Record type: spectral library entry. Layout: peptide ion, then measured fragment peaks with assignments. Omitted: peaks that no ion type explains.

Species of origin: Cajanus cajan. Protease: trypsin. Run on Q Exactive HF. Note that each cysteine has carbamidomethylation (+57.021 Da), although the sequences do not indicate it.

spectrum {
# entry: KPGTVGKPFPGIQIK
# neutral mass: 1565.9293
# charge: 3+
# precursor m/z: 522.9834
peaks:
Peak: 130.086 / 0.12 y1-NH3+
Peak: 147.113 / 0.14 y1+
Peak: 209.129 / 0.04 b2-NH3+
Peak: 226.155 / 0.07 b2+
Peak: 238.118 / 0.14 internal PGT-H2O
Peak: 242.150 / 0.03 b5++
Peak: 256.129 / 0.23 internal PGT
Peak: 260.197 / 0.09 y2+
Peak: 268.166 / 0.12 internal PGI
Peak: 283.177 / 0.03 b3+
Peak: 299.171 / 0.04 internal GIQ
Peak: 328.211 / 0.16 y6++
Peak: 355.197 / 0.04 internal PGTV
Peak: 370.245 / 0.07 y3-H2O+
Peak: 371.229 / 0.10 y3-NH3+
Peak: 388.254 / 0.07 y3+
Peak: 396.224 / 0.37 internal PGIQ
Peak: 509.308 / 0.15 internal PGIQI
Peak: 540.314 / 0.23 b6+
Peak: 558.362 / 0.15 y5+
Peak: 655.414 / 1.00 y6+
Peak: 668.410 / 0.22 b7+
Peak: 719.926 / 0.10 y14++
Peak: 802.484 / 0.14 y7+
Peak: 899.534 / 0.37 y8+
Peak: 912.531 / 0.06 b9+
Peak: 1084.649 / 0.09 y10+
}
P(correct): 0.99

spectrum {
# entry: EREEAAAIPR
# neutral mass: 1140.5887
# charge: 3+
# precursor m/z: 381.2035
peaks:
Peak: 157.108 / 0.06 y1-H2O+
Peak: 158.092 / 0.15 y1-NH3+
Peak: 175.119 / 0.68 y1+
Peak: 254.161 / 0.06 y2-H2O+
Peak: 255.145 / 0.46 y2-NH3+
Peak: 268.140 / 0.07 b2-H2O+
Peak: 269.124 / 0.11 b2-NH3+
Peak: 272.172 / 1.00 y2+
Peak: 286.151 / 0.10 b2+
Peak: 385.255 / 0.32 y3+
Peak: 387.198 / 0.08 a3+
Peak: 397.182 / 0.07 b3-H2O+
Peak: 415.194 / 0.14 b3+
Peak: 456.293 / 0.81 y4+
Peak: 516.242 / 0.27 a4+
Peak: 526.226 / 0.15 b4-H2O+
Peak: 527.330 / 0.32 y5+
Peak: 544.236 / 0.65 b4+
Peak: 587.278 / 0.19 a5+
Peak: 597.263 / 0.12 b5-H2O+
Peak: 598.368 / 0.05 y6+
Peak: 615.273 / 0.55 b5+
Peak: 658.315 / 0.21 a6+
Peak: 668.300 / 0.10 b6-H2O+
Peak: 686.311 / 0.32 b6+
Peak: 729.354 / 0.25 a7+
Peak: 739.336 / 0.05 b7-H2O+
Peak: 757.348 / 0.30 b7+
}
P(correct): 0.99

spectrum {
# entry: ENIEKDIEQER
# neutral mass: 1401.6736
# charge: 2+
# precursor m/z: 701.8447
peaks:
Peak: 175.119 / 0.24 y1+
Peak: 215.139 / 0.02 internal IE-CO
Peak: 216.098 / 0.03 a2+
Peak: 226.082 / 0.30 b2-H2O+
Peak: 227.066 / 0.04 b2-NH3+
Peak: 240.134 / 0.21 internal EK-H2O
Peak: 243.134 / 0.06 internal IE
Peak: 244.093 / 0.58 b2+
Peak: 258.145 / 0.02 internal EK
Peak: 304.161 / 0.09 y2+
Peak: 329.182 / 0.02 a3+
Peak: 339.165 / 0.12 b3-H2O+
Peak: 340.150 / 0.03 b3-NH3+
Peak: 357.176 / 0.12 b3+
Peak: 432.221 / 0.15 y3+
Peak: 459.237 / 0.12 y7++
Peak: 514.756 / 0.11 y8-H2O++
Peak: 523.761 / 0.03 y8++
Peak: 543.253 / 0.04 y4-H2O+
Peak: 561.263 / 0.26 y4+
Peak: 580.303 / 0.07 y9++
Peak: 637.323 / 0.02 y10++
Peak: 637.827 / 0.03 y10++ isotope
Peak: 674.348 / 0.58 y5+
Peak: 692.840 / 0.26 precursor-H2O++
Peak: 711.334 / 0.04 b6-H2O+
Peak: 772.348 / 0.03 y6-NH3+
Peak: 789.374 / 1.00 y6+
Peak: 900.446 / 0.07 y7-NH3+
Peak: 917.469 / 0.74 y7+
Peak: 1028.504 / 0.10 y8-H2O+
Peak: 1046.511 / 0.80 y8+
Peak: 1159.597 / 0.16 y9+
}
P(correct): 0.99

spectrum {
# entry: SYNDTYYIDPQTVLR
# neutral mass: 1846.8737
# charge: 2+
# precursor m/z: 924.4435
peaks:
Peak: 136.076 / 0.14 Y immonium
Peak: 175.119 / 0.09 y1+
Peak: 223.108 / 0.16 a2+
Peak: 230.077 / 0.05 internal ND
Peak: 251.103 / 0.10 b2+
Peak: 288.202 / 0.02 y2+
Peak: 313.114 / 0.07 internal NDT-H2O
Peak: 331.126 / 0.02 internal NDT
Peak: 341.148 / 0.01 internal DPQ
Peak: 480.170 / 0.02 b4+
Peak: 563.209 / 0.02 b5-H2O+
Peak: 581.220 / 0.02 b5+
Peak: 695.425 / 0.02 y6-H2O+
Peak: 696.403 / 0.02 y6-NH3+
Peak: 713.431 / 1.00 y6+
Peak: 828.458 / 0.18 y7+
Peak: 941.541 / 0.14 y8+
Peak: 1104.603 / 0.27 y9+
Peak: 1267.663 / 0.17 y10+
Peak: 1368.711 / 0.06 y11+
Peak: 1483.739 / 0.05 y12+
}
P(correct): 0.99

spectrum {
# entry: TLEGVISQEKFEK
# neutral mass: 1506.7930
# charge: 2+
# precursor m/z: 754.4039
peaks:
Peak: 147.113 / 0.15 y1+
Peak: 187.144 / 1.00 a2+
Peak: 215.139 / 0.49 b2+
Peak: 258.145 / 0.12 y2-H2O+
Peak: 401.203 / 0.13 b4+
Peak: 405.210 / 0.11 y3-H2O+
Peak: 423.224 / 0.30 y3+
Peak: 551.319 / 0.15 y4+
Peak: 895.451 / 0.60 y7+
Peak: 1008.531 / 0.54 y8+
Peak: 1164.624 / 0.35 y10+
Peak: 1293.663 / 0.37 y11+
}
P(correct): 0.99

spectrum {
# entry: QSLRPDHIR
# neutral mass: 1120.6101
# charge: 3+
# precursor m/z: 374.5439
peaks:
Peak: 158.092 / 0.08 y1-NH3+
Peak: 175.119 / 1.00 y1+
Peak: 198.088 / 0.13 b2-H2O+
Peak: 213.087 / 0.08 internal PD
Peak: 213.135 / 0.05 y3++
Peak: 223.155 / 0.06 internal HI-CO
Peak: 234.141 / 0.05 b4-H2O++
Peak: 243.147 / 0.05 b4++
Peak: 251.150 / 0.08 internal HI
Peak: 271.176 / 0.08 y2-NH3+
Peak: 288.202 / 0.41 y2+
Peak: 340.180 / 0.07 b6-H2O++
Peak: 368.540 / 0.08 precursor-H2O+++
Peak: 388.712 / 0.06 y6-NH3++
Peak: 397.225 / 0.08 y6++
Peak: 425.262 / 0.57 y3+
Peak: 453.765 / 0.13 y7++
Peak: 468.257 / 0.15 b4-NH3+
Peak: 482.272 / 0.08 internal LRPD
Peak: 497.283 / 0.17 y8++
Peak: 540.289 / 0.07 y4+
Peak: 619.335 / 0.21 y5-H2O+
Peak: 637.343 / 0.17 y5+
Peak: 679.347 / 0.05 b6-H2O+
Peak: 680.336 / 0.25 b6-NH3+
}
P(correct): 0.99